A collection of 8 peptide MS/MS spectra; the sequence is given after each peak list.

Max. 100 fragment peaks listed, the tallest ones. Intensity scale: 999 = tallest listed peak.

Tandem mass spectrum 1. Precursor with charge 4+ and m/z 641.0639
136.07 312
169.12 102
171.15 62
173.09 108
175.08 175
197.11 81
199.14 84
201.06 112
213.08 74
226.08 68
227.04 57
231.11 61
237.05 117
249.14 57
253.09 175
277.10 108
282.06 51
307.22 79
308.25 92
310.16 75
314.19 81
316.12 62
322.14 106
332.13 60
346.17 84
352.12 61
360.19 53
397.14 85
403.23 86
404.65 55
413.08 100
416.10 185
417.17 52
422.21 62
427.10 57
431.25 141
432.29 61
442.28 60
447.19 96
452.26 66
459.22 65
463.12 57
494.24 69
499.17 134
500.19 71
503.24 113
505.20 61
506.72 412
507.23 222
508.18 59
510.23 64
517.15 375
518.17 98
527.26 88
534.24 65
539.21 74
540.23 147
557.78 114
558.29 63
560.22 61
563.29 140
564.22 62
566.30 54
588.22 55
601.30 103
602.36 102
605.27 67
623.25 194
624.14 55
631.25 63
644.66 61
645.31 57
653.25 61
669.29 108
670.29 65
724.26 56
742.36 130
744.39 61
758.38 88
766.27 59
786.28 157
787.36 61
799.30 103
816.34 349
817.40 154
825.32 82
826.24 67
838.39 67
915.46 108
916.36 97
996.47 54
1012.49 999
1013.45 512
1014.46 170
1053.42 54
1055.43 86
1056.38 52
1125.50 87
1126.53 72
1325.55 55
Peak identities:
| m/z | ion |
|---|---|
| 175.08 | y1+ |
| 403.23 | y3+ |
| 540.23 | y4+ |
| 669.29 | y5+ |
| 816.34 | y6+ |
| 915.46 | y7+ |
| 1012.49 | y8+ |
| 506.72 | y8++ |
| 1125.50 | y9+ |
| 563.29 | y9++ |
| 253.09 | b2+ |
| 416.10 | b3+ |
| 517.15 | b4+ |
| 742.36 | b6+ |
| 422.21 | b7++ |
| 799.30 | y6-NH3+ |
| 499.17 | b4-H2O+ |
| 724.26 | b6-H2O+ |
| 825.32 | b7-H2O+ |
| 1055.43 | b9-H2O+ |
| 136.07 | Y immonium |
| 417.17 | b3+ iso1 |
| 518.17 | b4+ iso1 |
| 817.40 | y6+ iso1 |
| 1013.45 | y8+ iso1 |
| 1126.53 | y9+ iso1 |
Interpretation: DHYTPQTETYSLLPVFEHLDR (0.99)
Monoisotopic mass: 2560.2234 Da
Error: +1.2 ppm
Bonds covered: 13 of 20
Protein: Methyltransferase type 11 (Tery_3753, Q10Y69)
Residues: 1785-1805

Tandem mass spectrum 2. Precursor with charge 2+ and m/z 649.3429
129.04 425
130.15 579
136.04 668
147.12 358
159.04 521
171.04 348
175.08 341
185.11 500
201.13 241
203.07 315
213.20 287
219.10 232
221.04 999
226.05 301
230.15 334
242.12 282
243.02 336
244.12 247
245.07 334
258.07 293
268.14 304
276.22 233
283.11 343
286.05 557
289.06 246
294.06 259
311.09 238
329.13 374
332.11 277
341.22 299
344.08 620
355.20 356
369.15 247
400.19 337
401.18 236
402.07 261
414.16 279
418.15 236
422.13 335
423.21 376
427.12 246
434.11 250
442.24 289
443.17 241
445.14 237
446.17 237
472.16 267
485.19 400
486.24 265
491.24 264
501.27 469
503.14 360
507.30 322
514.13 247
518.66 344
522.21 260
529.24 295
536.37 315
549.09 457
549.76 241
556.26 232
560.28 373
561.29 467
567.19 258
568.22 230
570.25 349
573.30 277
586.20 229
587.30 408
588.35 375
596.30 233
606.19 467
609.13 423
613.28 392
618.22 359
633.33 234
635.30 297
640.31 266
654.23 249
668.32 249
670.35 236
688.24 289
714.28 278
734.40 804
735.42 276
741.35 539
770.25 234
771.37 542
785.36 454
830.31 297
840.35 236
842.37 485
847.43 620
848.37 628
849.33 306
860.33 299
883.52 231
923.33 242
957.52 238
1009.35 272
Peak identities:
| m/z | ion |
|---|---|
| 147.12 | y1+ |
| 587.30 | y5+ |
| 734.40 | y6+ |
| 847.43 | y7+ |
| 203.07 | b2+ |
| 185.11 | b2-H2O+ |
| 175.08 | a2+ |
| 276.22 | a3+ |
| 640.31 | p-H2O++ |
| 735.42 | y6+ iso1 |
Interpretation: TTTFLFTNQPK (0.90)
Monoisotopic mass: 1296.6714 Da
Error: -0.1 ppm
Bonds covered: 5 of 10
Protein: Peptidase S9, prolyl oligopeptidase active site region (Tery_2052, Q113N1)
Residues: 339-349

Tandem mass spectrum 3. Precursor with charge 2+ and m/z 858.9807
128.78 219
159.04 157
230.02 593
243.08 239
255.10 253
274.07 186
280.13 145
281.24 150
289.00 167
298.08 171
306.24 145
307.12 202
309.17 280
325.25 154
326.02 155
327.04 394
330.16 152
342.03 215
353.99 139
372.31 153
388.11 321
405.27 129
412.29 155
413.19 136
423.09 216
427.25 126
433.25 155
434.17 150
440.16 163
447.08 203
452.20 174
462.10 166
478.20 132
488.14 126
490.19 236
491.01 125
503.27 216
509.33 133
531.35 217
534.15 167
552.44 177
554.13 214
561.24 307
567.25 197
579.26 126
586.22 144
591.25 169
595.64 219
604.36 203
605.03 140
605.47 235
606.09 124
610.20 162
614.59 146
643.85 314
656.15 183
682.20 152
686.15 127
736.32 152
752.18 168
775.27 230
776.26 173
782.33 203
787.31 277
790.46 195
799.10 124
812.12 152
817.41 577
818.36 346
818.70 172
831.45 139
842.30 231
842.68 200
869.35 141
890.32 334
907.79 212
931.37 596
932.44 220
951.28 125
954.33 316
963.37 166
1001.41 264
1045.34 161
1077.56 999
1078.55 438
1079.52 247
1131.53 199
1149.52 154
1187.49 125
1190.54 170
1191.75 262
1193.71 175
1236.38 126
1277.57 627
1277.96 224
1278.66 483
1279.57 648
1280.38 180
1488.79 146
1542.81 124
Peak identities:
| m/z | ion |
|---|---|
| 274.07 | y2+ |
| 490.19 | y4+ |
| 817.41 | y7+ |
| 1077.56 | y9+ |
| 1190.54 | y10+ |
| 1277.57 | y11+ |
| 230.02 | b2+ |
| 327.04 | b3+ |
| 440.16 | b4+ |
| 787.31 | b7+ |
| 1001.41 | b9+ |
| 1542.81 | b14+ |
| 586.22 | y5-NH3+ |
| 423.09 | b4-NH3+ |
| 818.36 | y7+ iso1 |
| 1078.55 | y9+ iso1 |
Interpretation: DNPLSLFLTLLESVR (0.99)
Monoisotopic mass: 1715.9458 Da
Error: +0.6 ppm
Bonds covered: 11 of 14
Protein: Beta-monoglucosyldiacylglycerol synthase (Tery_2749, Q110Z2)
Residues: 451-465

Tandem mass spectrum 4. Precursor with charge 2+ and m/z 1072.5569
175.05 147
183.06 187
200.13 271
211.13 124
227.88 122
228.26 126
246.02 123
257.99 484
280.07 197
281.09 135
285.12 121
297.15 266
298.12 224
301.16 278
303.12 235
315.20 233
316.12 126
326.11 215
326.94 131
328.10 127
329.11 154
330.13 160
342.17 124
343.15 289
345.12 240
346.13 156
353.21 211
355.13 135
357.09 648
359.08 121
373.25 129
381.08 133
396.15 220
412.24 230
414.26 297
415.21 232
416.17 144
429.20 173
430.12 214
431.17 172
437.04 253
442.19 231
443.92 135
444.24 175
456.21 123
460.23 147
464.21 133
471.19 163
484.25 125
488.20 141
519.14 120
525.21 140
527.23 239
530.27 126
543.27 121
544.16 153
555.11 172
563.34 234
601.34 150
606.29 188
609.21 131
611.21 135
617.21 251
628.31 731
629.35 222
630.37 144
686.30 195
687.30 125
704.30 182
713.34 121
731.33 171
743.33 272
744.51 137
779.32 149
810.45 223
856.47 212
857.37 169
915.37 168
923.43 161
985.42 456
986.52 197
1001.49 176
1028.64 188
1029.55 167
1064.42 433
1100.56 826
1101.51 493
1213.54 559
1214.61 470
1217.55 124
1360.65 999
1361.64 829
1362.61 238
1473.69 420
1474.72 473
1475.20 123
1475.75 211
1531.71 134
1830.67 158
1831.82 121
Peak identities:
| m/z | ion |
|---|---|
| 175.05 | y1+ |
| 246.02 | y2+ |
| 343.15 | y3+ |
| 414.26 | y4+ |
| 527.23 | y5+ |
| 628.31 | y6+ |
| 743.33 | y7+ |
| 856.47 | y8+ |
| 985.42 | y9+ |
| 1100.56 | y10+ |
| 1213.54 | y11+ |
| 1360.65 | y12+ |
| 1473.69 | y13+ |
| 915.37 | y16++ |
| 315.20 | b3+ |
| 412.24 | b4+ |
| 326.11 | y3-NH3+ |
| 396.15 | y4-H2O+ |
| 211.13 | b2-NH3+ |
| 297.15 | b3-H2O+ |
| 555.11 | b5-NH3+ |
| 200.13 | a2+ |
| 544.16 | a5+ |
| 1064.42 | p-NH3++ |
| 629.35 | y6+ iso1 |
| 744.51 | y7+ iso1 |
| 986.52 | y9+ iso1 |
| 1101.51 | y10+ iso1 |
| 1214.61 | y11+ iso1 |
| 1361.64 | y12+ iso1 |
| 1474.72 | y13+ iso1 |
Interpretation: QVSPC(cam)VIFIDEIDTLAPAR (0.99)
Monoisotopic mass: 2143.0983 Da
Error: +0.4 ppm
Bonds covered: 15 of 18
Protein: Vesicle-fusing ATPase (Tery_2337, Q112L7)
Residues: 465-483

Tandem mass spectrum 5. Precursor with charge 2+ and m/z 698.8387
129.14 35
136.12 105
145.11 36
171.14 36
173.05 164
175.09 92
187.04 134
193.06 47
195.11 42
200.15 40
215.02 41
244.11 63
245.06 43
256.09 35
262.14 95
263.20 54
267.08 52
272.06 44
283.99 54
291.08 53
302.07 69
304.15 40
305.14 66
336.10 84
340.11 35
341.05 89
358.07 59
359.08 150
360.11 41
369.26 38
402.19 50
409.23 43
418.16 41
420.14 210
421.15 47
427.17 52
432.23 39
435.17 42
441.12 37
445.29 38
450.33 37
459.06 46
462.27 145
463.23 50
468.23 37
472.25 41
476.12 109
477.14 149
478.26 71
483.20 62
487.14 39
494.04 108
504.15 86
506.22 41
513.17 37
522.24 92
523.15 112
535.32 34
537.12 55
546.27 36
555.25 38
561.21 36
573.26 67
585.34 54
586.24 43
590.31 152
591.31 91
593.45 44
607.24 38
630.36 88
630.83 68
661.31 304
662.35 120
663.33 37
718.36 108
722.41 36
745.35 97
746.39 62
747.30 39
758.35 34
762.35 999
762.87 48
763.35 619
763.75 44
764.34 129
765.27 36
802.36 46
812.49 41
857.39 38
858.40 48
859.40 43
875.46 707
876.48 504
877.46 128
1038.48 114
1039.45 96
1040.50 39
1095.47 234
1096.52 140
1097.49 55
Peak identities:
| m/z | ion |
|---|---|
| 175.09 | y1+ |
| 262.14 | y2+ |
| 462.27 | y4+ |
| 590.31 | y5+ |
| 661.31 | y6+ |
| 762.35 | y7+ |
| 875.46 | y8+ |
| 1038.48 | y9+ |
| 1095.47 | y10+ |
| 173.05 | b2+ |
| 302.07 | b3+ |
| 359.08 | b4+ |
| 522.24 | b5+ |
| 244.11 | y2-H2O+ |
| 445.29 | y4-NH3+ |
| 573.26 | y5-NH3+ |
| 745.35 | y7-NH3+ |
| 857.39 | y8-H2O+ |
| 858.40 | y8-NH3+ |
| 283.99 | b3-H2O+ |
| 341.05 | b4-H2O+ |
| 504.15 | b5-H2O+ |
| 718.36 | b7-H2O+ |
| 145.11 | a2+ |
| 607.24 | a6+ |
| 136.12 | Y immonium |
| 360.11 | b4+ iso1 |
| 463.23 | y4+ iso1 |
| 662.35 | y6+ iso1 |
| 876.48 | y8+ iso1 |
| 1039.45 | y9+ iso1 |
| 1096.52 | y10+ iso1 |
Interpretation: DGEGYITAQSISR (0.99)
Monoisotopic mass: 1395.6630 Da
Error: -0.1 ppm
Bonds covered: 10 of 12
Protein: Uncharacterized protein (Tery_3158, Q10ZN8)
Residues: 40-52

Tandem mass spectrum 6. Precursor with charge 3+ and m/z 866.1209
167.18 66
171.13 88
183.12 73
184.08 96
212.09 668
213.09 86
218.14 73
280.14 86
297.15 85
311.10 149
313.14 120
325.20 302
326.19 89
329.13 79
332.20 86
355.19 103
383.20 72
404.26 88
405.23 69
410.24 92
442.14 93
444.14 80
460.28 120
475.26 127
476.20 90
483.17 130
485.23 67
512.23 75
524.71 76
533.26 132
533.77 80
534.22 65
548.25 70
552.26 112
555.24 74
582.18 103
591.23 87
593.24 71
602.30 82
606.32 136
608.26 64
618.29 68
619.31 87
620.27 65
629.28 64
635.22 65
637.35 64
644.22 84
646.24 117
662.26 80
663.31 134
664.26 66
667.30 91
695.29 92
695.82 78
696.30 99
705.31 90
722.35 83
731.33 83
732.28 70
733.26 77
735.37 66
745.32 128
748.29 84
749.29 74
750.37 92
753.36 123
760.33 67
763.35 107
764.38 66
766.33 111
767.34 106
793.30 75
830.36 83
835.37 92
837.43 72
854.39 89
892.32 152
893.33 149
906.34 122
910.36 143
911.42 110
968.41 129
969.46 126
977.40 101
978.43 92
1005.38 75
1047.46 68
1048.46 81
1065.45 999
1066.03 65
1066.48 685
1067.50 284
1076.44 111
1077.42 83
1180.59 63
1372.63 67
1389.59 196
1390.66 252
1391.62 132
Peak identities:
| m/z | ion |
|---|---|
| 218.14 | y2+ |
| 404.26 | y4+ |
| 475.26 | y5+ |
| 606.32 | y6+ |
| 753.36 | y7+ |
| 854.39 | y8+ |
| 968.41 | y9+ |
| 1065.45 | y10+ |
| 533.26 | y10++ |
| 1389.59 | y13+ |
| 695.29 | y13++ |
| 171.13 | b2+ |
| 329.13 | b4+ |
| 763.35 | b8+ |
| 910.36 | b9+ |
| 766.33 | b15++ |
| 837.43 | y8-NH3+ |
| 1047.46 | y10-H2O+ |
| 1048.46 | y10-NH3+ |
| 1372.63 | y13-NH3+ |
| 311.10 | b4-H2O+ |
| 410.24 | b5-H2O+ |
| 582.18 | b7-H2O+ |
| 745.32 | b8-H2O+ |
| 892.32 | b9-H2O+ |
| 1005.38 | b10-H2O+ |
| 764.38 | b8+ iso1 |
Interpretation: VAGTVDGYFLALPNLPNTFMASVAK (0.99)
Monoisotopic mass: 2595.3407 Da
Error: +0.1 ppm
Bonds covered: 13 of 24
Protein: (S)-8-amino-7-oxononanoate synthase BioU (bioU, Q111Q1)
Residues: 90-114

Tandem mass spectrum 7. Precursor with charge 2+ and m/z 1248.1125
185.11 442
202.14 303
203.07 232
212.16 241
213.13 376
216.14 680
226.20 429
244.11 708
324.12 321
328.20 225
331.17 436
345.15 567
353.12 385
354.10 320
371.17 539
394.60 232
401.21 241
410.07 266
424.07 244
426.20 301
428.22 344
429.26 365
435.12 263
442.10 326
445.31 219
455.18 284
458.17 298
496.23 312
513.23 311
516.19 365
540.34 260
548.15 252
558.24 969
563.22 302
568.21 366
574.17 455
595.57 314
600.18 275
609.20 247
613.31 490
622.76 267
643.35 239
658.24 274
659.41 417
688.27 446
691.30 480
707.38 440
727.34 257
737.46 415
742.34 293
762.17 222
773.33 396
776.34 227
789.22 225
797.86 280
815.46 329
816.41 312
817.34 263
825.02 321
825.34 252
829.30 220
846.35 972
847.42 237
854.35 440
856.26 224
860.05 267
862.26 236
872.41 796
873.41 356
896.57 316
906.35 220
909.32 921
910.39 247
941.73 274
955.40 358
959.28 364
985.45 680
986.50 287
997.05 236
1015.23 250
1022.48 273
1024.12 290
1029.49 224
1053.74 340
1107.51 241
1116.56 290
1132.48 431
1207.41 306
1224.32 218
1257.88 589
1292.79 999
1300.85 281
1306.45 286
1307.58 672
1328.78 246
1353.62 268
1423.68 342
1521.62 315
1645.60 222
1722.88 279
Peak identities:
| m/z | ion |
|---|---|
| 244.11 | y2+ |
| 331.17 | y3+ |
| 558.24 | y5+ |
| 815.46 | y7+ |
| 872.41 | y8+ |
| 985.45 | y9+ |
| 1132.48 | y10+ |
| 1722.88 | y16+ |
| 213.13 | b2+ |
| 428.22 | b4+ |
| 658.24 | b6+ |
| 773.33 | b7+ |
| 226.20 | y2-H2O+ |
| 185.11 | a2+ |
| 540.34 | y5-H2O+ or b5-NH3+ |
| 873.41 | y8+ iso1 |
| 986.50 | y9+ iso1 |
Interpretation: LVSQETDSDTISSFLGQENLSPK (0.99)
Monoisotopic mass: 2494.2075 Da
Error: +1.2 ppm
Bonds covered: 11 of 22
Protein: Sodium/proline symporter (Tery_2974, Q110E2)
Residues: 100-122

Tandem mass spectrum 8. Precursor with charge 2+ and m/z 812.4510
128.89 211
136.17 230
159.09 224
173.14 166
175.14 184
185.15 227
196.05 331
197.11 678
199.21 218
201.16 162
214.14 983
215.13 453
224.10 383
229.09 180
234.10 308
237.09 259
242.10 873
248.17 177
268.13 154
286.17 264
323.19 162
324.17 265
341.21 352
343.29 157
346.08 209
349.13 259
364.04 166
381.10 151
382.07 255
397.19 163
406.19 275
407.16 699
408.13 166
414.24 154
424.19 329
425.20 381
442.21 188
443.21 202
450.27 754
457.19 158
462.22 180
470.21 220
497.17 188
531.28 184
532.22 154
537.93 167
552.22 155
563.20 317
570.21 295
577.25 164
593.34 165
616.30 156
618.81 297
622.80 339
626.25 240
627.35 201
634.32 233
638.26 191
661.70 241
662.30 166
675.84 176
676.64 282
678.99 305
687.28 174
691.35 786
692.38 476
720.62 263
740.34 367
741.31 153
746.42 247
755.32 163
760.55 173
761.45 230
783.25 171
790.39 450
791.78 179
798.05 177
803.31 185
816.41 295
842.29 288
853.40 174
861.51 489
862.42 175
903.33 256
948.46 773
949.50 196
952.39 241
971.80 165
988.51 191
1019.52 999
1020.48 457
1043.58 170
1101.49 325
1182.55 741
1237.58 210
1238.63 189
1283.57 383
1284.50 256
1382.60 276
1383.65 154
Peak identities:
| m/z | ion |
|---|---|
| 248.17 | y2+ |
| 349.13 | y3+ |
| 450.27 | y4+ |
| 563.20 | y5+ |
| 634.32 | y6+ |
| 691.35 | y7+ |
| 790.39 | y8+ |
| 861.51 | y9+ |
| 948.46 | y10+ |
| 1019.52 | y11+ |
| 1182.55 | y12+ |
| 1283.57 | y13+ |
| 1382.60 | y14+ |
| 242.10 | b2+ |
| 341.21 | b3+ |
| 442.21 | b4+ |
| 616.30 | y6-H2O+ |
| 224.10 | b2-H2O+ |
| 323.19 | b3-H2O+ |
| 324.17 | b3-NH3+ |
| 424.19 | b4-H2O+ |
| 425.20 | b4-NH3+ |
| 746.42 | b7-NH3+ |
| 816.41 | b8-H2O+ |
| 1043.58 | b11-H2O+ |
| 214.14 | a2+ |
| 414.24 | a4+ |
| 577.25 | a5+ |
| 803.31 | p-H2O++ |
| 136.17 | Y immonium |
| 862.42 | y9+ iso1 |
| 949.50 | y10+ iso1 |
| 1020.48 | y11+ iso1 |
| 1284.50 | y13+ iso1 |
| 1383.65 | y14+ iso1 |
Interpretation: QIVTYASAVGAITTTK (0.99)
Monoisotopic mass: 1622.8879 Da
Error: -0.3 ppm
Bonds covered: 13 of 15
Protein: PfkB (Tery_2734, Q111A6)
Residues: 288-303

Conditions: The sample derives from Trichodesmium erythraeum IMS101. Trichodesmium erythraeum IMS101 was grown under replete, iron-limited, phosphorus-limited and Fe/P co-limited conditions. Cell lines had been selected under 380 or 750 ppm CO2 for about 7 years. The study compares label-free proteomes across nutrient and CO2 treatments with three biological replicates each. Recorded for this sample: strain: IMS101. Protein digestion was performed with trypsin. Instrument of acquisition: Orbitrap Fusion. Fragments were measured at unit resolution, so match them within 0.5 m/z.